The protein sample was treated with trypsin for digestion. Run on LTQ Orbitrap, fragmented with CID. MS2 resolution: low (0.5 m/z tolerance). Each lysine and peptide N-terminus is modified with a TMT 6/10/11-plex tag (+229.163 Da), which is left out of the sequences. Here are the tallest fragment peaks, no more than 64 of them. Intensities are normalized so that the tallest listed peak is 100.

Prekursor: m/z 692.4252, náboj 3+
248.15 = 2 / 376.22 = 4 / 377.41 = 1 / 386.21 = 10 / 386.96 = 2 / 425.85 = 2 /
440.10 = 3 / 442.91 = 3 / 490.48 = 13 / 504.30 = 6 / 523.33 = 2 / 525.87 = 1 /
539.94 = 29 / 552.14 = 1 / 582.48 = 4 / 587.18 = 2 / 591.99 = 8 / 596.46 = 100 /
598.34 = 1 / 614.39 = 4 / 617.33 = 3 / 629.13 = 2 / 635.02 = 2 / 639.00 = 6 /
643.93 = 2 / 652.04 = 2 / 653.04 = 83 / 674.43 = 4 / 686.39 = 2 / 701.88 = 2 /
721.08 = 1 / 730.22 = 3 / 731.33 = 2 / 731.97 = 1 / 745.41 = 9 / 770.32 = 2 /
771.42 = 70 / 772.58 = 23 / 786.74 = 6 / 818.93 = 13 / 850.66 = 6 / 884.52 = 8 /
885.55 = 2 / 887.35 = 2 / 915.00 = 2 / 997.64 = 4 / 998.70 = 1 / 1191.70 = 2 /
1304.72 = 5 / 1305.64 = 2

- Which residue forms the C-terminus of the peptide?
  Lysine, symbol K.

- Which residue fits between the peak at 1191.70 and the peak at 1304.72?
  That is a gap of 113.02, so it matches leucine or isoleucine (L/I) (residue mass 113.08).

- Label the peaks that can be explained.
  {"376.22": "y1 +K", "504.30": "y2 +Q", "617.33": "y3 +L", "674.43": "y4 +G", "771.42": "y5 +P", "386.21": "y5++", "884.52": "y6 +L", "442.91": "y6++", "997.64": "y7 +L", "614.39": "b4", "425.85": "b6++ +VH", "490.48": "b7++ +E", "539.94": "b8++ +V", "1191.70": "b9 +L", "596.46": "b9++", "1304.72": "b10 +L", "653.04": "b10++", "701.88": "b11++ +P", "850.66": "b14++ +GLQ", "686.39": "prec-H2O+++", "377.41": "y1 iso1", "772.58": "y5 iso1", "885.55": "y6 iso1", "998.70": "y7 iso1", "1305.64": "b10 iso1"}

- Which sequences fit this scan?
  AAIEVHEVLLPGLQK (prob. 99%)

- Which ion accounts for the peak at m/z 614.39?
  m/z 614.39 corresponds to b4, i.e. the first 4 residues (AAIE), charge 1+.

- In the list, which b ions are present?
  b4, b6, b7, b8, b9, b10, b11 and b14.